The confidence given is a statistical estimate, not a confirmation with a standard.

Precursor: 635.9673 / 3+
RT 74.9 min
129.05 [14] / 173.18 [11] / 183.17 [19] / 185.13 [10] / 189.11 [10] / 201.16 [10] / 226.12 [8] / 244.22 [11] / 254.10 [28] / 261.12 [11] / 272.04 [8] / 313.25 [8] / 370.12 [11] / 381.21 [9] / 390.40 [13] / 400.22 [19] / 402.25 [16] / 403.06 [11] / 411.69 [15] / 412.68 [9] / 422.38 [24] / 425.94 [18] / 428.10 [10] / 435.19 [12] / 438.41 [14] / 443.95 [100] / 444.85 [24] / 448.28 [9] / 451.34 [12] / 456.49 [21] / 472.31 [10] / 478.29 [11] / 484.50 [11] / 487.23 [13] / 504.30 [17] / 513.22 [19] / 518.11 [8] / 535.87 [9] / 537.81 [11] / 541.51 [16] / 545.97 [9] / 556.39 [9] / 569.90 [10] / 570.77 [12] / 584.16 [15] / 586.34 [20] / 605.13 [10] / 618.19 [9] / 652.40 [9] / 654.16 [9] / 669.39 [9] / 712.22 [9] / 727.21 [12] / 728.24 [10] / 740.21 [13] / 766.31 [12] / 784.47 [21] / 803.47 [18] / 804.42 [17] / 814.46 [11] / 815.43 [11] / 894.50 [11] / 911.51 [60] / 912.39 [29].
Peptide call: LSAISS[Phospho]QDLPSNNTHNK
Estimated confidence: leaning, 75%
Runners-up: LSAIS[Phospho]SQDLPSNNTHNK [doubtful, 20%]
Localization is not certain.
Neutral mass: 1904.880 Da
Peak annotations for the first candidate:
- y2 +NK, 261.12
- y6, 727.21
- y7 +S, 814.46
- y8 +P, 911.51
- y8 2+, 456.49
- b2 +LS, 201.16
- b3 +A, 272.04
- b5 +IS, 472.31
- y1-H2O, 129.05
- b3-H2O, 254.10
- b7-H3PO4, 669.39
- b11-H3PO4 2+, 541.51
- a2, 173.18
- a3 or y2-NH3, 244.22
- y8 isotope, 912.39

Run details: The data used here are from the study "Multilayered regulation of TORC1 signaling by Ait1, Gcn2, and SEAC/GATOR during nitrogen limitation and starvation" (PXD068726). This one is from Saccharomyces cerevisiae. Proteins were cut into peptides with trypsin. The data come from Orbitrap Fusion Lumos. Low-resolution MS/MS; allow 0.5 m/z on fragment masses.